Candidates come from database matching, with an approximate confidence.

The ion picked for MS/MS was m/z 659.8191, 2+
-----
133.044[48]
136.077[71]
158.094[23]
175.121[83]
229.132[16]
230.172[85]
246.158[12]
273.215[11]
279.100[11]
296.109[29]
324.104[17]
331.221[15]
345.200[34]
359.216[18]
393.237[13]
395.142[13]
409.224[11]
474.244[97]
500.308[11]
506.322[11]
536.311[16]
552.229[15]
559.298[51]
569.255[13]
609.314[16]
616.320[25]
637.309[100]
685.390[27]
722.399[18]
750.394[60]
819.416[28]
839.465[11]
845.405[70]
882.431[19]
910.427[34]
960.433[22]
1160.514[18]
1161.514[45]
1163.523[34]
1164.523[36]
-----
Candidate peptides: {"[+229.1629]-EDYIC[+57.0215]YAR": 0.99}
Cleavages seen: 7 of 7
Observed mass: 1317.624 Da
Order not fixed by the main ion series: none
Annotated peaks:
| m/z | ion |
|---|---|
| 175.121 | y1 |
| 246.158 | y2 |
| 409.224 | y3 |
| 569.255 | y4 |
| 845.405 | y6 |
| 960.433 | y7 |
| 359.216 | b1 |
| 474.244 | b2 |
| 637.309 | b3 |
| 750.394 | b4 |
| 910.427 | b5 |
| 158.094 | y1-17 |
| 229.132 | y2-17 |
| 552.229 | y4-17 |
| 331.221 | a1 |
| 609.314 | a3 |
| 722.399 | a4 |
| 882.431 | a5 |
| 279.100 | int DY |
| 296.109 | int C[+57.0215]Y-28 |
| 324.104 | int C[+57.0215]Y |
| 395.142 | int C[+57.0215]YA |
| 133.044 | C(cam) immonium |
| 136.077 | Y immonium |
| 230.172 | tag ion |

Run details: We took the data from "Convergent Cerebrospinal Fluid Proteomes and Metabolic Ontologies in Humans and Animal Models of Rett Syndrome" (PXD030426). The study's record names Homo sapiens and Rattus norvegicus. Digest: trypsin. Acquisition details: instrument Orbitrap Fusion Lumos, fragmentation HCD.